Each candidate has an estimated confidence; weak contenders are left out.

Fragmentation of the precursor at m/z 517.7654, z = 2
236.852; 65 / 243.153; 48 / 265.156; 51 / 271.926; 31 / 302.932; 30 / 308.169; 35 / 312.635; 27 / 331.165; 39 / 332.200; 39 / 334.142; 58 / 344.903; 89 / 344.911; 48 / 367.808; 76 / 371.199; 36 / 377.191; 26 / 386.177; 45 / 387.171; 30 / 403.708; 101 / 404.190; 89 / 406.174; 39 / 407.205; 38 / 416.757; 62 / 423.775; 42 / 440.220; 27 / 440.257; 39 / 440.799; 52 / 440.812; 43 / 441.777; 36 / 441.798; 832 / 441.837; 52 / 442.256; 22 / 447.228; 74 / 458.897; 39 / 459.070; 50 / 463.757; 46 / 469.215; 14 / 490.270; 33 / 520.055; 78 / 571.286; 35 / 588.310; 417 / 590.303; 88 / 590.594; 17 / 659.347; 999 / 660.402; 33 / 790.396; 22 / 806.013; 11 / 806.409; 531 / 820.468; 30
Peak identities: 404.190 y3, 588.310 y5, 659.347 y6, 806.409 y7, 403.708 y7^2+, 447.228 b4, 386.177 y3-H2O, 571.286 y5-NH3
Best match: DLFAALNDR
P(correct): 0.95
Modified residues: none | Monoisotopic mass: 1033.5193 Da | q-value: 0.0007 | Protein match: Cation/multidrug efflux pump acrB4 (acrB4, A0A0H3C9A9) | Location: 205-213 | Taxon: Caulobacter vibrioides | Precursor neutral mass: 1033.516 Da

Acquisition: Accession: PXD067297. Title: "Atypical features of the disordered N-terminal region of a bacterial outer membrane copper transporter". Species sampled: Caulobacter vibrioides NA1000. Sample conditions: strain: NA1000; medium: PYE. Peptides were generated by digestion with trypsin. The mass spectrometer used for acquisition was timsTOF Pro.